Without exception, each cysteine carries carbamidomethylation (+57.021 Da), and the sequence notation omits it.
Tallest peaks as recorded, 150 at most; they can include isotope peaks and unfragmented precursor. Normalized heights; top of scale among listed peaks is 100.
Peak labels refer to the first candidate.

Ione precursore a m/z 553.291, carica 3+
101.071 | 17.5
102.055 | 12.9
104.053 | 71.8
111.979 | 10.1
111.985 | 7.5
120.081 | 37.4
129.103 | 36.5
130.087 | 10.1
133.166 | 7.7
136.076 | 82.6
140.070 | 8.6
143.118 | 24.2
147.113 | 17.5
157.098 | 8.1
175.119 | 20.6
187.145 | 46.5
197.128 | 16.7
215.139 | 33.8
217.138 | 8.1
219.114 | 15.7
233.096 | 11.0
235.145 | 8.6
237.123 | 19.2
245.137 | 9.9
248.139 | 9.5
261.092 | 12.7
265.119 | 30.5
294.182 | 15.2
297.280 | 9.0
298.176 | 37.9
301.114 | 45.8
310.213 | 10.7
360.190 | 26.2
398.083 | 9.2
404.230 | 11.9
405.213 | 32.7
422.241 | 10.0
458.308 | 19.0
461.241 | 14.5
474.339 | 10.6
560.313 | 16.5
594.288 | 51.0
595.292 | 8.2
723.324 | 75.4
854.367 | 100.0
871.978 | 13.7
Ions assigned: 147.113 [y1] | 294.182 [y2] | 422.241 [y3] | 594.288 [y5] | 723.324 [y6] | 854.367 [y7] | 215.139 [b2] | 129.103 [y1-H2O] | 130.087 [y1-NH3] | 404.230 [y3-H2O] | 405.213 [y3-NH3] | 197.128 [b2-H2O] | 310.213 [b3-H2O] | 187.145 [a2] | 233.096 [internal ME-CO] | 237.123 [internal TY-CO] | 261.092 [internal ME] | 265.119 [internal TY] | 301.114 [internal GDQ] | 101.071 [Q immonium] | 102.055 [E immonium] | 104.053 [M immonium] | 120.081 [F immonium] | 136.076 [Y immonium] | 595.292 [y5 isotope]
Rank 1: ITLTYVIMEGDQFK (confident, 99%)
Share of listed intensity explained: 73% | Cleavages seen: 7 of 13 | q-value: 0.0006 | Order not shown by the fragments: I1-T2, L3-I7, G10-D11

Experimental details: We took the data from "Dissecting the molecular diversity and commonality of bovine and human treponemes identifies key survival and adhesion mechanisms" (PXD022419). Experimental condition: organism: Treponema pedis; material: cell pellet. Digestion was done with trypsin. The data come from Q Exactive.